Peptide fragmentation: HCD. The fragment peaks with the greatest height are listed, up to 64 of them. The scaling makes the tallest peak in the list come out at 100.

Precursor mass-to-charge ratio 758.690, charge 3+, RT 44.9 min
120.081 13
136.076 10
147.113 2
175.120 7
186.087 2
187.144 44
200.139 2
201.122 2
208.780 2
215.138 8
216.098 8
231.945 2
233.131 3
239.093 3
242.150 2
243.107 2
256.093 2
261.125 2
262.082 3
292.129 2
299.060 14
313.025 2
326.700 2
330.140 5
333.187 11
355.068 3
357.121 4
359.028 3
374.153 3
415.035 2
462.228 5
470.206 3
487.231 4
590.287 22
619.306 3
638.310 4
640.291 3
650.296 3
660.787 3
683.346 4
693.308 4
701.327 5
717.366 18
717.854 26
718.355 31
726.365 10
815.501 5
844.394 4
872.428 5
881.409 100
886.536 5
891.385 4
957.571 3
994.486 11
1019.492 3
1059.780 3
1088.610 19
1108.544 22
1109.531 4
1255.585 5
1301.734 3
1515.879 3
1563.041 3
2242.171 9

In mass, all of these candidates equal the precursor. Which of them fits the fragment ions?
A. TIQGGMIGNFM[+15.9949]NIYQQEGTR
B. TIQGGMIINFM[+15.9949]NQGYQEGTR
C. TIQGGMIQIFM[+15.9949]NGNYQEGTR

A.

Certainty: 0.99
Ion assignments: imm. F at 120.081 | imm. Y at 136.076 | y_1 at 175.120 | int. QG at 186.087 | a_2 at 187.144 | b_2 at 215.138 | int. IQ at 242.150 | int. QGG at 243.107 | int. M[+15.9949]N at 262.082 | int. YQ at 292.129 | y_3 at 333.187 | y_4 at 462.228 | y_5 at 590.287 | b_7-H2O at 683.346 | y_11-NH3^2 at 693.308 | y_6-NH3 at 701.327 | y_6 at 718.355 | b_9 at 872.428 | y_7 at 881.409 | y_8 at 994.486 | b_10 at 1019.492 | y_9 at 1108.544 | y_10 at 1255.585